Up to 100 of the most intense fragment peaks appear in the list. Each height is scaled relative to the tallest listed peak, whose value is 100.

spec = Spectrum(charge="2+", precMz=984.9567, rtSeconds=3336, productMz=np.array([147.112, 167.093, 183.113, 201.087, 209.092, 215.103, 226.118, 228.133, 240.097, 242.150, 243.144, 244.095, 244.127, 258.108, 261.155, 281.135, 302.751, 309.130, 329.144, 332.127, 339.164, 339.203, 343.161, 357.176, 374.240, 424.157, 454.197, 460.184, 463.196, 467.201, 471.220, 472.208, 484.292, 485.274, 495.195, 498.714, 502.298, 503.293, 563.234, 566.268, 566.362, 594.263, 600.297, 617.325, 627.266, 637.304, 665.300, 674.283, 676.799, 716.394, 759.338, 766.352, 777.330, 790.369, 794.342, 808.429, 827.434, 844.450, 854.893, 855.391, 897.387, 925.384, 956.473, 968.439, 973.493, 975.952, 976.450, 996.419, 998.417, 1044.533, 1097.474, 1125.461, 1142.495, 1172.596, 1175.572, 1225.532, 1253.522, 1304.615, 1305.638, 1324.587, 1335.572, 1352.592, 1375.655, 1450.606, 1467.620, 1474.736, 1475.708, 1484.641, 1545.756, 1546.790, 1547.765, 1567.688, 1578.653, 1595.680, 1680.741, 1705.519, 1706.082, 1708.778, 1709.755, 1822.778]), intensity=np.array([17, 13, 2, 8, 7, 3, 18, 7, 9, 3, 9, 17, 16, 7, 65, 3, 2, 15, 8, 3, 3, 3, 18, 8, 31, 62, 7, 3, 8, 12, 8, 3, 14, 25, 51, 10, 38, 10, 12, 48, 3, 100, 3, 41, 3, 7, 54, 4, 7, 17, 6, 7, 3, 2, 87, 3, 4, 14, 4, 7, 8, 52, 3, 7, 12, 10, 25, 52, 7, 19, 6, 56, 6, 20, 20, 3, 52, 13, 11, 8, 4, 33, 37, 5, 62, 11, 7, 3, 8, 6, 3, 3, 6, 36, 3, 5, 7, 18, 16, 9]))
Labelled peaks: 594.263 -> b5, 794.342 -> b7, 261.155 -> y2, 424.157 -> b3, 1467.620 -> b13, 1125.461 -> b10, 665.300 -> b6, 925.384 -> b8, 1253.522 -> b11, 996.419 -> b9, 495.195 -> b4, 566.268 -> a5, 617.325 -> y5, 502.298 -> y4, 1375.655 -> y12, 1595.680 -> b14, 1352.592 -> b12, 374.240 -> y3, 485.274 -> y4-NH3, 976.450 -> precursor-NH3²⁺, 1175.572 -> y10, 1044.533 -> y9, 343.161 -> QVD internal, 244.095 -> DQ internal, 147.112 -> y1, 716.394 -> y6, 244.127 -> y2-NH3, 309.130 -> b2, 484.292 -> y4-H2O, 844.450 -> y7, 167.093 -> a1, 1304.615 -> y11, 563.234 -> b10²⁺, 973.493 -> y8, 467.201 -> a4, 498.714 -> b9²⁺, 975.952 -> precursor-H2O²⁺, 243.144 -> y2-H2O, 240.097 -> EQ-H2O internal, 1545.756 -> y14, 357.176 -> EQV internal, 897.387 -> a8, 329.144 -> AEQ internal, 1324.587 -> a12, 463.196 -> b8²⁺, 201.087 -> AE internal, 471.220 -> QVDQ internal, 766.352 -> a7, 637.304 -> a6, 258.108 -> EQ internal, 228.133 -> QV internal, 676.799 -> b12²⁺, 1097.474 -> a10, 1578.653 -> b14-NH3, 1335.572 -> b12-NH3, 627.266 -> b11²⁺, 460.184 -> MAEQ internal, 1225.532 -> a11, 332.127 -> AEM internal, 600.297 -> y5-NH3, 281.135 -> a2, 215.103 -> VD internal, 956.473 -> y8-NH3, 339.164 -> EQV-H2O internal, 1567.688 -> a14, 242.150 -> QL internal
Putative IDs:
  H(+57.02)NDAVAEMAEQVDQLNK - 0.60
  (+57.02)-HNDAVAEMAEQVDQLNK - 0.10
Too few site-determining ions to place the modification firmly.

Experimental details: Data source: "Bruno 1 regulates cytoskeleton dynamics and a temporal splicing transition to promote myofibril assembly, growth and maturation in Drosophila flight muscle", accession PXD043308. Sample: Drosophila melanogaster. Sample details: material: flight muscle. Protease: trypsin. Peptides were fragmented with HCD and the spectra were recorded on Q Exactive HF.